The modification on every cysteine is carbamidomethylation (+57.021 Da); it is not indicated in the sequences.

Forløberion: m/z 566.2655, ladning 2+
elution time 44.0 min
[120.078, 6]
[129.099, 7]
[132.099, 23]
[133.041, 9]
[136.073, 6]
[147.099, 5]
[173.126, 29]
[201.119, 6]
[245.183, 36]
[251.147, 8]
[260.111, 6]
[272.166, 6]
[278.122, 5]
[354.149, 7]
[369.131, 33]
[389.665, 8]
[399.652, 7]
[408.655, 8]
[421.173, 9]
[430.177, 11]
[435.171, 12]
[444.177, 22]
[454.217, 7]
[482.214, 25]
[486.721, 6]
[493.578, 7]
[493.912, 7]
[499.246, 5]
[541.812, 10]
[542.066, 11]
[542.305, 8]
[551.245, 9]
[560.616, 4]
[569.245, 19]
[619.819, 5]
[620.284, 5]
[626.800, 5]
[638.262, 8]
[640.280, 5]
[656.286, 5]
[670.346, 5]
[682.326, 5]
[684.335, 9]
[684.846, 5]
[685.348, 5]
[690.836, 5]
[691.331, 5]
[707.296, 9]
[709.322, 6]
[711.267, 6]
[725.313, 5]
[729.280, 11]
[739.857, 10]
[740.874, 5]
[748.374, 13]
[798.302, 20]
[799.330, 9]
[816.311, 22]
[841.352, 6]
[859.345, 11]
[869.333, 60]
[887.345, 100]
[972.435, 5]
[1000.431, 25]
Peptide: ACHLSCSALL
Conf.: 0.99
Mods: only the fixed ones
Error: -4.2 ppm
Share of listed intensity explained: 61%
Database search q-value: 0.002
From protein: Lysozyme C (LYZ, P61626)
Taxon: Homo sapiens
Neutral mass: 1130.516 Da
Order not shown by the fragments: A1-H3
Marked peaks:
132.099,y1
133.041,immonium C(cam)
245.183,y2
251.147,HL internal
369.131,b3
399.652,b7-H2O^2
408.655,b7^2
435.171,b8-H2O^2
444.177,b8^2
454.217,a4
482.214,b4
551.245,b5-H2O
569.245,b5
711.267,b6-H2O
729.280,b6
798.302,b7-H2O
816.311,b7
859.345,a8
869.333,b8-H2O
887.345,b8
972.435,a9
1000.431,b9

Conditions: This sample is of Homo sapiens origin. The sample: material: tear fluid; extract: endogenous peptides (10 kDa filtrate). No digest: the peptides were measured without adding a protease. Note that the data were acquired on Orbitrap Eclipse with HCD fragmentation.